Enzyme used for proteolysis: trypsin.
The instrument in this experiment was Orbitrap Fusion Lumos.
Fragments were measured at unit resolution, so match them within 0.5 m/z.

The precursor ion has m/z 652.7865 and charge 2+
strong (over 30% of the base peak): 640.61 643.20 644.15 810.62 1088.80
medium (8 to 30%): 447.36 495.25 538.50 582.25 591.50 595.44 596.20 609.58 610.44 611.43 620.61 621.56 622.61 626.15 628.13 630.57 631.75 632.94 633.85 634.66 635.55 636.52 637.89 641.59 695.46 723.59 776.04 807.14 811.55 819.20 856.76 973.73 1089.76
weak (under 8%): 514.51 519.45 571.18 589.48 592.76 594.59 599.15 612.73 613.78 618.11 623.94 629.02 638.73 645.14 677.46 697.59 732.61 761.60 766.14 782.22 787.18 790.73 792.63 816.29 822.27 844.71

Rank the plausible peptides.
SEDYSIYNDAK - very high

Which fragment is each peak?
447.36 y4+ | 495.25 b4+ | 582.25 b5+ | 609.58 y10++ | 610.44 y5+ | 611.43 y5+ 13C | 644.15 parent-H2O++ | 677.46 b6-H2O+ | 695.46 b6+ | 723.59 y6+ | 792.63 y7-H2O+ | 810.62 y7+ | 811.55 y7+ 13C | 973.73 y8+ | 1088.80 y9+ | 1089.76 y9+ 13C

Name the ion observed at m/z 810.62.
The peak at m/z 810.62 is y7+: the last 7 residues (SIYNDAK), charge 1+.

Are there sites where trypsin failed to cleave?
No missed cleavages.

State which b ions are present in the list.
b4, b5 and b6.